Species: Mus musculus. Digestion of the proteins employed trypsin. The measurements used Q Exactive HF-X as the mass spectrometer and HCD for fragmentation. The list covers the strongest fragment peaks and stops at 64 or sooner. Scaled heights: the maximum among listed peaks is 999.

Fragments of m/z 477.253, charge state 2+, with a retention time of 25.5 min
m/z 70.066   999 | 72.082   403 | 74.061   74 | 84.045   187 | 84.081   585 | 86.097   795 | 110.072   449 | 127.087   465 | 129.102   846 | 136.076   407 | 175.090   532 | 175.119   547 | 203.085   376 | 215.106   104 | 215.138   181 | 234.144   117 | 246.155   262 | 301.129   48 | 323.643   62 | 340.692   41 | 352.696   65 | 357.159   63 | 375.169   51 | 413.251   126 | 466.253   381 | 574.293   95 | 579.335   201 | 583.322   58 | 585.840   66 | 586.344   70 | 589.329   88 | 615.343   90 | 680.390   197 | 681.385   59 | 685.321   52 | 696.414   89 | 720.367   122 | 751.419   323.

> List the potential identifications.
AMATLGPHR, 99%

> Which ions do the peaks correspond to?
70.066 imm P, 74.061 imm T, 86.097 imm L/I, 110.072 imm H, 175.090 a2+, 175.119 y1+, 203.085 b2+, 215.138 TL internal, 340.692 y6++, 357.159 b4-H2O+, 375.169 b4+, 466.253 y4+, 579.335 y5+, 680.390 y6+, 751.419 y7+

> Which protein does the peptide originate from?
Breast cancer metastasis-suppressor 1-like protein (Brms1l, Q3U1T3), residues 230 to 238.